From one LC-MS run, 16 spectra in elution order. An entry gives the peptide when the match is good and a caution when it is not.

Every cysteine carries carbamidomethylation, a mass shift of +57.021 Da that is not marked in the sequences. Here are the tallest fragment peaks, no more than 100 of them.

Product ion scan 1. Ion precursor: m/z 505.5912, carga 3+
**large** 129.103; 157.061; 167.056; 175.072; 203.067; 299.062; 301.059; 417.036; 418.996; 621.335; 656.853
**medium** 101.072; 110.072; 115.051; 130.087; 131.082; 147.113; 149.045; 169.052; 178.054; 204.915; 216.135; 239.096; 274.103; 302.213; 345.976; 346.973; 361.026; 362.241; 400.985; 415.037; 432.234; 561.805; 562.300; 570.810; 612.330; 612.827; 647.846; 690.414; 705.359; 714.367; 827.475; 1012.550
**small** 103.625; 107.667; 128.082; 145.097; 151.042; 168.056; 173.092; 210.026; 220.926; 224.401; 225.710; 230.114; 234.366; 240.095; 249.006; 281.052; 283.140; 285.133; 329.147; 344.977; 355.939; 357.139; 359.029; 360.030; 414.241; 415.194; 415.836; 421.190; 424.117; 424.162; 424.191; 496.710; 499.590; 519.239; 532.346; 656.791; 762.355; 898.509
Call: SDATQNAHGTGISKK [near certain]
Mods: none | Intensity explained: 47% | Taxon: Homo sapiens | Neutral mass: 1513.752 Da
Peak labels: 101.072 immonium Q, 110.072 immonium H, 129.103 y1-H2O, 130.087 y1-NH3, 145.097 internal AT-CO, 147.113 y1, 173.092 internal AT, 175.072 a2, 203.067 b2, 216.135 internal SK, 230.114 internal TQ, 274.103 b3, 357.139 b4-H2O, 362.241 y3, 414.241 y8++, 415.194 internal ATQN, 499.590 precursor-H2O+++, 532.346 y5, 561.805 y11-H2O++, 562.300 y11-NH3++, 570.810 y11++, 612.330 y12-H2O++, 612.827 y12-NH3++, 621.335 y12++, 647.846 y13-H2O++, 656.853 y13++, 690.414 y7, 705.359 y14-H2O++, 714.367 y14++, 827.475 y8, 898.509 y9, 1012.550 y10

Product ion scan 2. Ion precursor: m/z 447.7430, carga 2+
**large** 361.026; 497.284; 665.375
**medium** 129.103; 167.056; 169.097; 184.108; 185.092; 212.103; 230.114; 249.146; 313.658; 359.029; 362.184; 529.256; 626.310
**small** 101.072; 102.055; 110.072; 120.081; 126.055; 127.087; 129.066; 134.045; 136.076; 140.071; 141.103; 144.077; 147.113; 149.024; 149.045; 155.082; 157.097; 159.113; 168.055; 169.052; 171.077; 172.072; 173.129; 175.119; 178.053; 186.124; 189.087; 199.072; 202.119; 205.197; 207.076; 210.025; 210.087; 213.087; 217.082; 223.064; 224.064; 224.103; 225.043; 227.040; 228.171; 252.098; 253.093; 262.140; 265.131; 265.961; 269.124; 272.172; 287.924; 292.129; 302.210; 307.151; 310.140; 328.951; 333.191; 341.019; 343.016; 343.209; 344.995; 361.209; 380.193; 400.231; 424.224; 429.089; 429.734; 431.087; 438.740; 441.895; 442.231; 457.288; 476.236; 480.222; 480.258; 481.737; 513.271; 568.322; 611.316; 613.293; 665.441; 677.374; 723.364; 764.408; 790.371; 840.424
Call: QTPAPGPAR [near certain]
Mods: none | Intensity explained: 28% | Taxon: Homo sapiens | Neutral mass: 893.471 Da
Peak labels: 101.072 a1, 175.119 y1, 202.119 a2, 212.103 b2-H2O, 213.087 b2-NH3, 230.114 b2, 249.146 y5++, 310.140 b3-NH3, 333.191 y7++, 343.209 y3, 380.193 b4-H2O, 400.231 y4, 438.740 precursor-H2O++, 480.258 y5-NH3, 497.284 y5, 568.322 y6, 665.375 y7
Looks chimeric with: NGPPPCPR [z=2] - 172.072 b2, 269.124 b3, 272.172 y2, 529.256 y4, 626.310 y5, 723.364 y6

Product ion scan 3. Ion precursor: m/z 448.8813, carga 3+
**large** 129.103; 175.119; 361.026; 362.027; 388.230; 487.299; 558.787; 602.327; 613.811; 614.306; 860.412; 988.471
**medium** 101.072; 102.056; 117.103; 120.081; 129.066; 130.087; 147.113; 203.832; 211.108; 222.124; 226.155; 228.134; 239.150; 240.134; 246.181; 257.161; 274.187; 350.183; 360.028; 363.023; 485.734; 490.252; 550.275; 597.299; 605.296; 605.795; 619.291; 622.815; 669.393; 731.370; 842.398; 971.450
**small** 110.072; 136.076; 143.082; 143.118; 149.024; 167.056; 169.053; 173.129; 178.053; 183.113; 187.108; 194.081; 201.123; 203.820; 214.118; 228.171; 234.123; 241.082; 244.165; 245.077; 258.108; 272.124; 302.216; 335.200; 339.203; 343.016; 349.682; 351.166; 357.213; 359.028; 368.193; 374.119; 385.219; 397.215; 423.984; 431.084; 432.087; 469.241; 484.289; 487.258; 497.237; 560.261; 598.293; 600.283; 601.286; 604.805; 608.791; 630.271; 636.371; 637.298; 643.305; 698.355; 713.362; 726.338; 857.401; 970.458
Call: AGPKADGEEDEVK [very likely]
Mods: none | Intensity explained: 18% | Taxon: Homo sapiens | Neutral mass: 1343.622 Da
Peak labels: 101.072 a2, 102.056 immonium E, 129.066 b2, 129.103 y1-H2O, 130.087 y1-NH3, 147.113 y1, 228.171 y2-H2O, 246.181 y2, 357.213 y3-H2O, 490.252 y4, 560.261 y10++, 597.299 b7, 600.283 y11-NH3++, 601.286 y5-H2O, 608.791 y11++, 619.291 y5, 637.298 y12++, 726.338 b8

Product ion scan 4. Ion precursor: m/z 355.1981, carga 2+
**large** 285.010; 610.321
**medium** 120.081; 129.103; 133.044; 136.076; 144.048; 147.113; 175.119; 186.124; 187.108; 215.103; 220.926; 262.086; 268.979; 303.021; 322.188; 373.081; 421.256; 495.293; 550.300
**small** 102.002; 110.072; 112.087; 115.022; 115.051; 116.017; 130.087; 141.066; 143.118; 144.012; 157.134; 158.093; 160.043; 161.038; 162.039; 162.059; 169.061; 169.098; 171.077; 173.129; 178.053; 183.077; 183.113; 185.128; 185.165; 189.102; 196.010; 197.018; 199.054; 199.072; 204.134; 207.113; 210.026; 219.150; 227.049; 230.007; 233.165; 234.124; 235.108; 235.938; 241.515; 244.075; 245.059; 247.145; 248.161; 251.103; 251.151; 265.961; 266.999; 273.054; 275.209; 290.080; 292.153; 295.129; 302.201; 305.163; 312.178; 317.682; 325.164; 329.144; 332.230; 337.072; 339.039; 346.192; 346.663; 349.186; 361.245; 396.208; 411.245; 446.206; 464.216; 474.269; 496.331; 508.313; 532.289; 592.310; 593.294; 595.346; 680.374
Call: GGSFITK [very likely]
Mods: none | Intensity explained: 12% | Taxon: Homo sapiens | Neutral mass: 708.382 Da
Peak labels: 115.051 b2, 120.081 immonium F, 129.103 y1-H2O, 130.087 y1-NH3, 147.113 y1, 248.161 y2, 317.682 y6-H2O++, 346.192 precursor-H2O++, 361.245 y3, 508.313 y4, 595.346 y5

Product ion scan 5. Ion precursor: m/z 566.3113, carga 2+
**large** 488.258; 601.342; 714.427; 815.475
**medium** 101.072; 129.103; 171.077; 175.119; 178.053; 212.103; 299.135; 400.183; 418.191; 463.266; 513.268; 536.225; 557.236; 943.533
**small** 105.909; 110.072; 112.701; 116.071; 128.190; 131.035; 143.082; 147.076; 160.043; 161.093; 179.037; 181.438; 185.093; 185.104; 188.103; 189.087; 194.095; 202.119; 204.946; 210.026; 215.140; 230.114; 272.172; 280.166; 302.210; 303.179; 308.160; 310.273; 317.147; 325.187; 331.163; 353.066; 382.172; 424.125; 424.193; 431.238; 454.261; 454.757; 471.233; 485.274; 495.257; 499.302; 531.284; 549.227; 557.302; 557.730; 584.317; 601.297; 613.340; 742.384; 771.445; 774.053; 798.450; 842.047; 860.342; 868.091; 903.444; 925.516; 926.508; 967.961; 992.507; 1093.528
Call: STQTILGQQR [near certain]
Mods: none | Intensity explained: 68% | Taxon: Homo sapiens | Neutral mass: 1130.608 Da
Peak labels: 101.072 immonium Q, 161.093 a2, 171.077 b2-H2O, 175.119 y1, 189.087 b2, 202.119 internal TQ-CO, 212.103 internal TQ-H2O, 215.140 internal TI, 230.114 internal TQ, 299.135 b3-H2O, 303.179 y2, 317.147 b3, 331.163 internal TQT, 400.183 b4-H2O, 418.191 b4, 431.238 y3, 463.266 y8-H2O++, 471.233 y4-NH3, 488.258 y4, 513.268 b5-H2O, 531.284 b5, 557.302 precursor-H2O++, 584.317 y5-NH3, 601.342 y5, 714.427 y6, 798.450 y7-NH3, 815.475 y7, 925.516 y8-H2O, 926.508 y8-NH3, 943.533 y8

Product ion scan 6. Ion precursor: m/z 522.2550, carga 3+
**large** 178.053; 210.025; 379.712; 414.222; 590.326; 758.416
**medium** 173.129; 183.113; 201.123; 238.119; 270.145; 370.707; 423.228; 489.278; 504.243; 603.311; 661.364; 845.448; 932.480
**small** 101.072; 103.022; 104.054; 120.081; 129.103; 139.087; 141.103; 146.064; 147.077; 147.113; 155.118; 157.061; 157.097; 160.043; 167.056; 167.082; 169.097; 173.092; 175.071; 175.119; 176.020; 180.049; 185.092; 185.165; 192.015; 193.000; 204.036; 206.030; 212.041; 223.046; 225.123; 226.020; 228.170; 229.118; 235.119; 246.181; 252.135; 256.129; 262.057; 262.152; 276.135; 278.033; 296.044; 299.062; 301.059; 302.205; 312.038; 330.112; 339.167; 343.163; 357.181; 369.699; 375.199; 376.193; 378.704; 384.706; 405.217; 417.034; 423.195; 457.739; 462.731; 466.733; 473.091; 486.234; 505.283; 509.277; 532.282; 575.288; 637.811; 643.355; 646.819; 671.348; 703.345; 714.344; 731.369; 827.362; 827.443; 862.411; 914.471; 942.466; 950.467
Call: VKESMQMQVEAER [very likely]
Mods: none | Intensity explained: 8% | Taxon: Homo sapiens | Neutral mass: 1563.743 Da
Peak labels: 101.072 immonium Q, 104.054 immonium M, 175.119 y1, 228.170 b2, 375.199 y3, 423.195 y7-NH3++, 486.234 y4-H2O, 504.243 y4, 575.288 b5, 603.311 y5, 703.345 b6, 714.344 y6-NH3, 731.369 y6, 862.411 y7

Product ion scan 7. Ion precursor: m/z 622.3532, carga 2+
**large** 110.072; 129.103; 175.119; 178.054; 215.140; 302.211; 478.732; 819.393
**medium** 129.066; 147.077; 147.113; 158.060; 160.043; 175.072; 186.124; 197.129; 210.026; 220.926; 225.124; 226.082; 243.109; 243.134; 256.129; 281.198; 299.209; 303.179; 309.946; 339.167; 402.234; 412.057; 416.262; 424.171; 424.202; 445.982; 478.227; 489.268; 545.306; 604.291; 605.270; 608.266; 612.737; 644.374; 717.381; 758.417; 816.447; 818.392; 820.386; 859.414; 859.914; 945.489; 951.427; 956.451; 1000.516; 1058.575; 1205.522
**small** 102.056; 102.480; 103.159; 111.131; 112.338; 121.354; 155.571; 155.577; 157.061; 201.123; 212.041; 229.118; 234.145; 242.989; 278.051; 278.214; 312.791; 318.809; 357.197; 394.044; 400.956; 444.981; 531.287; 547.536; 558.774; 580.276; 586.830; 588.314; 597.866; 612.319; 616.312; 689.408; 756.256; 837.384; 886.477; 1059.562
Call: GKIEVLDSPASK [very likely]
Mods: none | Intensity explained: 20% | Taxon: Homo sapiens | Neutral mass: 1242.692 Da
Peak labels: 102.056 immonium E, 129.103 y1-H2O, 147.113 y1, 186.124 b2, 234.145 y2, 281.198 b3-H2O, 299.209 b3, 402.234 y4, 489.268 y5, 604.291 y6, 717.381 y7, 816.447 y8, 945.489 y9, 1058.575 y10

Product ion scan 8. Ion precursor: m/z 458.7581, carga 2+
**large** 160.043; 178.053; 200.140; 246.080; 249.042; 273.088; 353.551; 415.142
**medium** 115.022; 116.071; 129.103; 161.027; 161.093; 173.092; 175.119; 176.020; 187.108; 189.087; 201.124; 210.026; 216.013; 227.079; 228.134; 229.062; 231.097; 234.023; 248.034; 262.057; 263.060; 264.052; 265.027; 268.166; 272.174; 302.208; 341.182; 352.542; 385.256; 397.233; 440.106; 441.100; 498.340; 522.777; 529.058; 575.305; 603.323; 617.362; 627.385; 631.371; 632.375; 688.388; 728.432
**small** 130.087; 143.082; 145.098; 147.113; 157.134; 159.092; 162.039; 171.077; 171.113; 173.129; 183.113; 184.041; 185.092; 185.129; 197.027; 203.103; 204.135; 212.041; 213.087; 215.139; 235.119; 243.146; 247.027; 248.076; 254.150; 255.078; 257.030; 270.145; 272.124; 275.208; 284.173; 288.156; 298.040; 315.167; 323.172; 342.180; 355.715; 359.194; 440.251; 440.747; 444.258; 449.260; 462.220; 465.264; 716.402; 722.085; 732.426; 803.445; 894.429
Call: STTELLPR [very likely]
Mods: none | Intensity explained: 11% | Taxon: Homo sapiens | Neutral mass: 915.502 Da
Peak labels: 161.093 a2, 171.077 b2-H2O, 175.119 y1, 189.087 b2, 272.124 b3-H2O, 272.174 y2, 355.715 y6-H2O++, 385.256 y3, 498.340 y4, 627.385 y5, 728.432 y6

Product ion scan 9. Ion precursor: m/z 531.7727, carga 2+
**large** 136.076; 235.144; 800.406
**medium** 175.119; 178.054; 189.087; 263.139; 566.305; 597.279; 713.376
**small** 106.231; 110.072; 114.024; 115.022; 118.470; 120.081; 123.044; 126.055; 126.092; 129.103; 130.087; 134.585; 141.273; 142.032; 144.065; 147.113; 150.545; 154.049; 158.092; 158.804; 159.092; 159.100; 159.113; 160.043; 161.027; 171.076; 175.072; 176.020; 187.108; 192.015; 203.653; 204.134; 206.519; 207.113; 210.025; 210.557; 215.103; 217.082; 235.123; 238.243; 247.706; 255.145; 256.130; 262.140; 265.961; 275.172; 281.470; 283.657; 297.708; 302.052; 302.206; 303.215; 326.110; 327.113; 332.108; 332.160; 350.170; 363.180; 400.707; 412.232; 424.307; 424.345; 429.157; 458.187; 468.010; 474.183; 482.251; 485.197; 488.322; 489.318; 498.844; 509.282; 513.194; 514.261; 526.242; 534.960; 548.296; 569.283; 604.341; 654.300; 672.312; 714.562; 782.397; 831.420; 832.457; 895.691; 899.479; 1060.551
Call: YVSSEHKGR [likely]
Neutral mass: 1061.531 Da
Peak labels: 110.072 immonium H, 136.076 immonium Y, 158.092 y1-NH3, 159.113 internal VS-CO, 175.072 internal SS, 175.119 y1, 187.108 internal VS, 189.087 internal SE-CO, 217.082 internal SE, 235.144 a2, 263.139 b2, 332.160 b3-H2O, 350.170 b3, 400.707 y7++, 713.376 y6, 782.397 y7-H2O, 800.406 y7, 831.420 b7, 899.479 y8

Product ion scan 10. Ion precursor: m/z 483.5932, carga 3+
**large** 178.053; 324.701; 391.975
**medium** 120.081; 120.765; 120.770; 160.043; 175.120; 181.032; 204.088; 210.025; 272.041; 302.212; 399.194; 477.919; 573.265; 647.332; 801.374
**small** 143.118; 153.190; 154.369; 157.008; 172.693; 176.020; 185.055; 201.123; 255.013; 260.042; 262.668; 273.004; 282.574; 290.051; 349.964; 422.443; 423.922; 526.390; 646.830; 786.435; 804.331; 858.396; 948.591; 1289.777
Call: RASEELDGLFRR [very likely]
Mods: none | Intensity explained: 23% | Taxon: Homo sapiens | Neutral mass: 1447.758 Da
Peak labels: 120.081 immonium F, 175.120 y1, 324.701 y5++, 477.919 precursor-NH3+++, 573.265 b5, 646.830 y11++, 647.332 y11++ isotope, 801.374 b7, 858.396 b8

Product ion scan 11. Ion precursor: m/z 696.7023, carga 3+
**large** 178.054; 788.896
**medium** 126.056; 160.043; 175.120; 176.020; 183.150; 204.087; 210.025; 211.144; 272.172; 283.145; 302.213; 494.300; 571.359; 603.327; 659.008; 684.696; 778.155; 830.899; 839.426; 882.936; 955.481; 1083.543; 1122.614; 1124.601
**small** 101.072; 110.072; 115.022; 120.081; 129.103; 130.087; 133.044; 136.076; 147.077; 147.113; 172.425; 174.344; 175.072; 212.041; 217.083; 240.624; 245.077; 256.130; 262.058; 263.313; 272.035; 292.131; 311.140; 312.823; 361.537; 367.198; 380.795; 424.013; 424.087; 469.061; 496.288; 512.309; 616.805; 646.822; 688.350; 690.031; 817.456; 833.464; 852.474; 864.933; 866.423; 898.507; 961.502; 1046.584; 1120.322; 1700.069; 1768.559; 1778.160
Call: LPLSTPSPGNGSQGSHPLVSR [very likely]
Mods: none | Intensity explained: 31% | Taxon: Homo sapiens | Neutral mass: 2087.085 Da
Peak labels: 101.072 immonium Q, 110.072 immonium H, 175.120 y1, 183.150 a2, 211.144 b2, 494.300 b5-H2O, 512.309 b5, 571.359 y5, 659.008 y20+++, 688.350 y14-NH3++, 788.896 y16++, 830.899 y17-NH3++, 839.426 y17++, 852.474 y8, 882.936 y18++, 1124.601 y11

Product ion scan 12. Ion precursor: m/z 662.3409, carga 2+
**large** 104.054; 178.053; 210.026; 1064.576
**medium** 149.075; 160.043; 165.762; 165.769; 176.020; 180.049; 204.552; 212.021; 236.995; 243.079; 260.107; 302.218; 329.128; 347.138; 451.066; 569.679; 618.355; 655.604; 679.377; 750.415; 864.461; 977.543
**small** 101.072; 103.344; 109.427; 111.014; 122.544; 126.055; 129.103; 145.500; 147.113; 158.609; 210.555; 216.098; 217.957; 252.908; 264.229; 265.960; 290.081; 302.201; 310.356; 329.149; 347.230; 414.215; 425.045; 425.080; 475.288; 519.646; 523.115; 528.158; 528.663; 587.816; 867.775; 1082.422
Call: MQSINAGFQSLK [near certain]
Mods: none | Intensity explained: 38% | Taxon: Homo sapiens | Neutral mass: 1322.667 Da
Peak labels: 101.072 immonium Q, 104.054 immonium M, 129.103 y1-H2O, 147.113 y1, 243.079 b2-NH3, 260.107 b2, 329.128 b3-H2O, 347.138 b3, 347.230 y3, 475.288 y4, 587.816 y11-H2O++, 679.377 y6, 750.415 y7, 864.461 y8, 977.543 y9, 1064.576 y10

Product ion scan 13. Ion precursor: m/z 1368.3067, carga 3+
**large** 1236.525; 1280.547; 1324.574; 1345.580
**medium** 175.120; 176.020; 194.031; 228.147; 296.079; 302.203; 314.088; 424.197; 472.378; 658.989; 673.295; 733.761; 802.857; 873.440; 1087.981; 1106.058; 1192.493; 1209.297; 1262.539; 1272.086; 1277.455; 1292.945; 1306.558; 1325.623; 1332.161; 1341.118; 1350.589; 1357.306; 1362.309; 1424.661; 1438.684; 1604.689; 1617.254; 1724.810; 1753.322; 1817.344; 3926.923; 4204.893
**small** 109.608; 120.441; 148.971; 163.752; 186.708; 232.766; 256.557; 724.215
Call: EVGGQGAGNTGGLEPVHPASLPDSSLATSAPLCCTLCHER [toss-up]
Neutral mass: 4101.898 Da
Peak labels: 175.120 y1, 424.197 y3-NH3, 673.295 y10++, 802.857 y13++, 1087.981 y19++, 1272.086 y23++, 1345.580 y10, 1362.309 precursor-H2O+++, 1438.684 y26++, 1604.689 y13

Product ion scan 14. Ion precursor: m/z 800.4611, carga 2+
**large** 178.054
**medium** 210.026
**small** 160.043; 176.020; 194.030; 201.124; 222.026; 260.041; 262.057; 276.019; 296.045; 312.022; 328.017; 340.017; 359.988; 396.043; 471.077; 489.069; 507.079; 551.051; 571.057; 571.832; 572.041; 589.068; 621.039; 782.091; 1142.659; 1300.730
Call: SLVSAPTQILAQFPK [toss-up]
Neutral mass: 1598.908 Da
Peak labels: 201.124 b2, 571.832 y10++, 1142.659 y10, 1300.730 y12

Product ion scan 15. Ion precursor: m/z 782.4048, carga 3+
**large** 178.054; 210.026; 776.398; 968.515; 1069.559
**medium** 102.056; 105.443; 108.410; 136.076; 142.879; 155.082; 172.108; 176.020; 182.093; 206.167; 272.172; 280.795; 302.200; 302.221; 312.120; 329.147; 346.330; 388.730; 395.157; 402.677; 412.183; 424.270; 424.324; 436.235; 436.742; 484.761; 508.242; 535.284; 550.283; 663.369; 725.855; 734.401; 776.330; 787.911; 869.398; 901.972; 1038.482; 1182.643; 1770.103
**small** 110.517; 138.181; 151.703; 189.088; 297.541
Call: QAETLTQDYIITPHALPMFR [very likely]
Mods: none | Intensity explained: 50% | Taxon: Homo sapiens | Neutral mass: 2344.193 Da
Peak labels: 102.056 immonium E, 136.076 immonium Y, 172.108 a2, 182.093 b2-H2O, 312.120 b3-NH3, 329.147 b3, 412.183 b4-H2O, 436.235 y7++, 484.761 y8++, 535.284 y9++, 550.283 y4, 663.369 y5, 734.401 y6, 776.398 precursor-H2O+++, 869.398 b8-H2O, 901.972 y15++, 968.515 y8, 1069.559 y9, 1182.643 y10

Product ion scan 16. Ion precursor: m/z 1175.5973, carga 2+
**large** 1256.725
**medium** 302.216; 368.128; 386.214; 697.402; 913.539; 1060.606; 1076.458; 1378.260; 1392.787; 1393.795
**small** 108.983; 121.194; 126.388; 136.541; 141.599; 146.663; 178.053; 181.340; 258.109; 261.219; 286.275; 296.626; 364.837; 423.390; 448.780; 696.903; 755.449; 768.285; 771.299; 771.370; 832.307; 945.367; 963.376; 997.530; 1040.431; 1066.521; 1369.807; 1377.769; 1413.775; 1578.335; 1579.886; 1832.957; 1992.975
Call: TSSIEECSSLPVFPTNDLLLK [very likely]
Mods: only the fixed ones | Intensity explained: 40% | Taxon: Homo sapiens | Neutral mass: 2349.180 Da
Peak labels: 258.109 b3-H2O, 913.539 y8, 963.376 b9-H2O, 1060.606 y9, 1076.458 b10-H2O, 1256.725 y11, 1369.807 y12, 1832.957 y16

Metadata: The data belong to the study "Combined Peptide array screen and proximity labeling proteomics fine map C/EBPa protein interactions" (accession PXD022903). The sample derives from Homo sapiens. NB4 cells grown with 1 mM biotin and doxycycline for 24 h, RIPA lysis, neutravidin-agarose pulldown, LysC/trypsin digestion, C18 stage tips; Easy-nLC1200, 2 h C18 gradient, Q Exactive HF-X, DDA top20, label-free quantification. Recorded for this sample: strain: NB4; material: cells; extract: neutravidin pulldown of biotinylated proteins; method: BioID, label-free DDA, Q Exactive HF-X. Digested with trypsin. Fragmentation: HCD.